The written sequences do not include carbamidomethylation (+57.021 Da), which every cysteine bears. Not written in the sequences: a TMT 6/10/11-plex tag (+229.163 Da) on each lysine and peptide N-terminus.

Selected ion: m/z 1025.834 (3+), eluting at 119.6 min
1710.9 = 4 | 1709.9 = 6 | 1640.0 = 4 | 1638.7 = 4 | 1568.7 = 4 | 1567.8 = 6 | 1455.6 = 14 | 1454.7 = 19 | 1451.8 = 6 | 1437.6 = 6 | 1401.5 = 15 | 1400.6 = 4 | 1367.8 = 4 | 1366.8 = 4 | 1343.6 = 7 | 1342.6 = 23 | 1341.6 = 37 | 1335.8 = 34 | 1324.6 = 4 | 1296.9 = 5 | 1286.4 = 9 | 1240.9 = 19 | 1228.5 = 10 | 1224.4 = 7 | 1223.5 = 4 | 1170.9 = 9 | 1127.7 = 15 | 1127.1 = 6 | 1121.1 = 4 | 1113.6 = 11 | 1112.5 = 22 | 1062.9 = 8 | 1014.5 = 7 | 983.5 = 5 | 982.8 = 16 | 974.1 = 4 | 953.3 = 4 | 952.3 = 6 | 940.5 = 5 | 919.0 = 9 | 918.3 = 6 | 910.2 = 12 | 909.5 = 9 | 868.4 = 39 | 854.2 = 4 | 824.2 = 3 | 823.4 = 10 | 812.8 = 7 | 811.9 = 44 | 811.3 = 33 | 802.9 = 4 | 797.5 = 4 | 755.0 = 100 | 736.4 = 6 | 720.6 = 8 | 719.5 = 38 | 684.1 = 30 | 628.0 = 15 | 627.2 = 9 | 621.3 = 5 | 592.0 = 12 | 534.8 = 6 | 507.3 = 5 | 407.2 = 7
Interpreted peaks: {"407.2": "y3", "736.4": "y6", "823.4": "y7", "1112.5": "y9", "1341.6": "y11", "1454.7": "y12", "1567.8": "y13", "1638.7": "y14", "1709.9": "y15", "507.3": "b2", "940.5": "b6", "534.8": "b7²⁺", "592.0": "b8²⁺", "627.2": "b9²⁺", "684.1": "b10²⁺", "719.5": "b11²⁺", "755.0": "b12²⁺", "811.9": "b13²⁺", "868.4": "b14²⁺", "982.8": "b16²⁺", "1062.9": "b17²⁺", "1127.1": "b18²⁺", "1170.9": "b19²⁺", "1228.5": "b20²⁺", "1223.5": "y10-NH3", "1324.6": "y11-NH3", "909.5": "b15-H2O²⁺", "1113.6": "y9 iso1", "1342.6": "y11 iso1", "1455.6": "y12 iso1", "1568.7": "y13 iso1", "1710.9": "y15 iso1"}
Candidate: NYPQHAQNAIAALITQCESDDVMTR
Confidence: secure, 99%
Next best: none
Modified residues: only the fixed ones | Elemental formula: C126[13C]4H208N37[15N]O44S2 | Monoisotopic mass: 3074.4753 Da | Intensity explained: 65% | Bond coverage: 16 of 24 | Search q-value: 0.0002 | Protein match: Apoptosis inhibitory 5 (PAPYR_4400, A0ABQ8UMG6) | Species: Paratrimastix pyriformis | Observed mass: 3074.480 Da | Residues the ladder does not order: N1-Y2, P3-A6, T15-Q16, D21-V22, M23-R25

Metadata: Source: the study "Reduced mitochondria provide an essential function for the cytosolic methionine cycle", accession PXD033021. The origin of the sample is Paratrimastix pyriformis. Sample details: material: cells; tmt channels: differential centrifugation subcellular fractions (LOPIT). Enzymatic digestion was performed using trypsin. The mass spectrometer used was Orbitrap Fusion, with CID as the fragmentation method. Expect fragment mass errors of up to 0.5 m/z.